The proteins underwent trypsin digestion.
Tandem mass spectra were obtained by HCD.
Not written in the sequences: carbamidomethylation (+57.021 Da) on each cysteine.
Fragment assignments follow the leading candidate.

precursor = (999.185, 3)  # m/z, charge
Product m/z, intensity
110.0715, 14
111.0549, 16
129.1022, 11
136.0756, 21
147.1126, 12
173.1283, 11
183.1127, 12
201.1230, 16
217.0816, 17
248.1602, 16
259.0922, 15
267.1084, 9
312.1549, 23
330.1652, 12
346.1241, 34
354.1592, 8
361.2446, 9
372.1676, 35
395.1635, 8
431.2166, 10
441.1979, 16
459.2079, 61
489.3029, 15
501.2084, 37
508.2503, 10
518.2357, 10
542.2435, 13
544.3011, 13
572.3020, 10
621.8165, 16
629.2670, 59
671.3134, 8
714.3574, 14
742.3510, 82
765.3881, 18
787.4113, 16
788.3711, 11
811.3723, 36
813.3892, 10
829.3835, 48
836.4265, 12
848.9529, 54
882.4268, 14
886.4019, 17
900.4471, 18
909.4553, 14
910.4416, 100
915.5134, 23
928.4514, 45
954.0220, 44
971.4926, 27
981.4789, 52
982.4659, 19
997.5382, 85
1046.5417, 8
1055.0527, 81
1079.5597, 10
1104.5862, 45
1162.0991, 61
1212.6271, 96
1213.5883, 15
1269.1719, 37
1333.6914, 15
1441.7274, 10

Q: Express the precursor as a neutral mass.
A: Taking the proton mass 1.00728 off the m/z and then multiplying by 3 gives 2994.533 Da.

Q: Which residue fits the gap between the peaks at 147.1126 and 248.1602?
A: Gap of 101.0476 observed, consistent with residue mass 101.0477 for threonine (T).

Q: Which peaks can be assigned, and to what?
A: 110.0715 is imm H | 129.1022 is y1-H2O | 136.0756 is imm Y | 147.1126 is y1 | 173.1283 is a2 | 183.1127 is b2-H2O | 201.1230 is b2 | 217.0816 is int SE | 248.1602 is y2 | 259.0922 is int EE | 312.1549 is b3-H2O | 330.1652 is b3 | 346.1241 is int SEE | 361.2446 is y3 | 431.2166 is a4 | 441.1979 is b4-H2O | 459.2079 is b4 | 489.3029 is y5 | 788.3711 is b7 | 848.9529 is y15^2 | 915.5134 is y9 | 954.0220 is y17^2 | 997.5382 is y18^2 | 1046.5417 is y19-NH3^2 | 1055.0527 is y19^2 | 1104.5862 is y20^2 | 1162.0991 is y21^2 | 1212.6271 is y22^2 | 1269.1719 is y23^2 | 1333.6914 is y24^2 | 1441.7274 is y26^2

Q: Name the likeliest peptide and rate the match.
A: ISEELTDVDSPLPHYRVEPSLEGALTK - 99%